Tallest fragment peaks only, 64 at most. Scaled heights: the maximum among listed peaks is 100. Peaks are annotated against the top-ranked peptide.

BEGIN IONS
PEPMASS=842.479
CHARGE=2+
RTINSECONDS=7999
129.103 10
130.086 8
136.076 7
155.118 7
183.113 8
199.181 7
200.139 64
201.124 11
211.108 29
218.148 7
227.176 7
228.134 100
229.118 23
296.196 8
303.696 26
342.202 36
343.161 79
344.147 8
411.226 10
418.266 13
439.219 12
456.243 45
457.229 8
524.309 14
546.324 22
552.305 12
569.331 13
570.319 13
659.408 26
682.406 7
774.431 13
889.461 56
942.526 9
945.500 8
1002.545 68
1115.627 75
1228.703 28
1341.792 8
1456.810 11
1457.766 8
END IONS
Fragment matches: 129.103 -> y1-H2O | 130.086 -> y1-NH3 | 199.181 -> internal-LL-CO | 200.139 -> a2 | 201.124 -> y2-NH3 | 211.108 -> b2-NH3 | 218.148 -> y2 | 227.176 -> internal-LL | 228.134 -> b2 | 229.118 -> internal-LD | 342.202 -> internal-LDL | 343.161 -> b3 | 344.147 -> internal-IDD | 418.266 -> y4 | 439.219 -> b4-NH3 | 456.243 -> b4 | 457.229 -> internal-LIDD | 546.324 -> y5 | 552.305 -> b5-NH3 | 569.331 -> b5 | 659.408 -> y6 | 682.406 -> b6 | 774.431 -> y7 | 889.461 -> y8 | 1002.545 -> y9 | 1115.627 -> y10 | 1228.703 -> y11 | 1341.792 -> y12 | 1456.810 -> y13
Match: NLDLLLIDDIQSLAK
Est. probability: 99%
Close rivals: none
Mods: none
Theoretical neutral mass: 1682.9455 Da
Explained intensity: 87%
Bond coverage: 11 of 14
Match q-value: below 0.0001
Organism: Streptococcus mutans
Stretches of unproven order: N1-L2, S12-L13, A14-K15

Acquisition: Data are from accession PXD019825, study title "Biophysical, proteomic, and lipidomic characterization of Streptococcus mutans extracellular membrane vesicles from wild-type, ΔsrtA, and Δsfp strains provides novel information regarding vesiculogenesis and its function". Species of origin: Streptococcus mutans serotype C. Recorded for this sample: material: cytoplasmic membrane; medium: Terleckyj defined medium; genotype: sfp deletion. Digestion enzyme: trypsin. Instrument = Q Exactive HF.